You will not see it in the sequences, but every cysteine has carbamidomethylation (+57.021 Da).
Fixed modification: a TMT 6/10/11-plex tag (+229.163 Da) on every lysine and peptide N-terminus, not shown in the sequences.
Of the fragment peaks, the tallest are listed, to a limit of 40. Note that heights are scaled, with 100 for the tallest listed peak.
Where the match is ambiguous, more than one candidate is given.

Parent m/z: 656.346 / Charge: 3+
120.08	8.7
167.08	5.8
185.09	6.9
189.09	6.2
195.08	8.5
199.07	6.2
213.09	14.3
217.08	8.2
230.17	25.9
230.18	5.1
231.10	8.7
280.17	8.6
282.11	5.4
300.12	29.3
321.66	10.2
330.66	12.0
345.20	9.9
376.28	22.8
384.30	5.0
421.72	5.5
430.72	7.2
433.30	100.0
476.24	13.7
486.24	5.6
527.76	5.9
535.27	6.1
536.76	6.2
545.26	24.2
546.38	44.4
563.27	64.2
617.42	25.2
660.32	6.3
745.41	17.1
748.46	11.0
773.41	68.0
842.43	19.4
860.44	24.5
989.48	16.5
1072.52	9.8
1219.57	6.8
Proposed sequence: DMSPLSETEMALGK (confident)
Formula: C78[13C]8H145N17[15N]2O28S2
Calculated mass: 1966.0157 Da
Precursor neutral mass: 1966.016 Da
Annotation:
* 167.08 = internal-SP-H2O
* 185.09 = internal-SP
* 189.09 = internal-SE-CO
* 199.07 = internal-SE-H2O
* 213.09 = internal-ET-H2O
* 217.08 = internal-SE
* 230.17 = intact tag
* 231.10 = internal-ET
* 345.20 = b1
* 376.28 = y1
* 433.30 = y2
* 476.24 = b2
* 535.27 = a3
* 545.26 = b3-H2O
* 546.38 = y3
* 563.27 = b3
* 617.42 = y4
* 660.32 = b4
* 745.41 = a5
* 748.46 = y5
* 773.41 = b5
* 842.43 = b6-H2O
* 860.44 = b6
* 989.48 = b7
* 1072.52 = b8-H2O
* 1219.57 = b9

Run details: The sample material stems from Homo sapiens. Sample conditions: run type: fraction series; material: cells; fraction: 4. Cleavage enzyme: trypsin. Run on Q Exactive HF, fragmented with HCD.